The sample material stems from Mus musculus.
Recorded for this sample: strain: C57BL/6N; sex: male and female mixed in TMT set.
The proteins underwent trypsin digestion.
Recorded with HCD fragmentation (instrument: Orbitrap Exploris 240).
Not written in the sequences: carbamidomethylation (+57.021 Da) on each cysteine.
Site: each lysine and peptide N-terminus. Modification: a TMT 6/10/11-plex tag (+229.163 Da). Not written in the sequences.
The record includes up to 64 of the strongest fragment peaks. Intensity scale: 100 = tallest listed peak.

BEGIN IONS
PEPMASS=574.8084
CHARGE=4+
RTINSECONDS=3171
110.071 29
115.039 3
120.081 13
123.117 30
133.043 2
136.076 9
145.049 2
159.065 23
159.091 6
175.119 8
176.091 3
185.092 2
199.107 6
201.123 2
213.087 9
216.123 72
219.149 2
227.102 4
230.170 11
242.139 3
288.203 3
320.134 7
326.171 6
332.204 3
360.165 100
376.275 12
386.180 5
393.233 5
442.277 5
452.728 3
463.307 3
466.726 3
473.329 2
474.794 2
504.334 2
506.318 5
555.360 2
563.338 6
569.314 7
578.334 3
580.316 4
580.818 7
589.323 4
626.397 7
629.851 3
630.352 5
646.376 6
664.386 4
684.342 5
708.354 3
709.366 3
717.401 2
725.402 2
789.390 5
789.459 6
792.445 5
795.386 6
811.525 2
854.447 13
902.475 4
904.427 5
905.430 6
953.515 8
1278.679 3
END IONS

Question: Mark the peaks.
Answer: 175.12 [y1 +R] | 288.20 [y2 +I] | 569.31 [y5 +SGH] | 684.34 [y6 +D] | 854.45 [y8 +GL] | 953.52 [y9 +V] | 1278.68 [y12 +PDI] | 393.23 [b1 +Y] | 506.32 [b2 +L] | 563.34 [b3 +G] | 664.39 [b4 +T] | 792.45 [b5 +Q] | 646.38 [b4-H2O] | 326.17 [int PDI] | 110.07 [H immonium] | 136.08 [Y immonium] | 230.17 [intact tag]

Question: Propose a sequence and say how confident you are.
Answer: YLGTQPEPDIVGLDSGHIR
Match confidence: 99%

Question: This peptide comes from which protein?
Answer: Thiosulfate sulfurtransferase (Tst, P52196), residues 188 to 206.

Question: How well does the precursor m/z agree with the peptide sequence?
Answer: Taking 574.8088 as the calculated m/z, the error equals -0.7 ppm.

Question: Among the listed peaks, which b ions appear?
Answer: b1, b2, b3, b4 and b5.